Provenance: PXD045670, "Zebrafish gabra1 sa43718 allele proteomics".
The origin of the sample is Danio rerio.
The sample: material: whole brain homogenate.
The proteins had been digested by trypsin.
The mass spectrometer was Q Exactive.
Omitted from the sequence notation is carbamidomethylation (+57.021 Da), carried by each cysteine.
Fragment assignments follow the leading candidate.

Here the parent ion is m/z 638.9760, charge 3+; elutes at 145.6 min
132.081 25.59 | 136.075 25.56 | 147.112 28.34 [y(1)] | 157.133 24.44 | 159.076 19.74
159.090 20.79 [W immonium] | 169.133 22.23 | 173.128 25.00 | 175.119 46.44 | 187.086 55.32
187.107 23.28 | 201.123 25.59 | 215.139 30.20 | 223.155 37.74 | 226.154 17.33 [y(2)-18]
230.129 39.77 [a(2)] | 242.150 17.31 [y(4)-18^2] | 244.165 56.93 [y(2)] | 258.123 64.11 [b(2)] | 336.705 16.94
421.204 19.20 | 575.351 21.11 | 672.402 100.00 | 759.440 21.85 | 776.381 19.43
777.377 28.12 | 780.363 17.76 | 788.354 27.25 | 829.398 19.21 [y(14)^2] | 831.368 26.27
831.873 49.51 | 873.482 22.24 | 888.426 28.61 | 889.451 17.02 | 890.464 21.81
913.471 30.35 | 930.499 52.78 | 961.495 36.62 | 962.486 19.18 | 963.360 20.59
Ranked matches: {"AWVWNTHADFADEKPK": "60%"}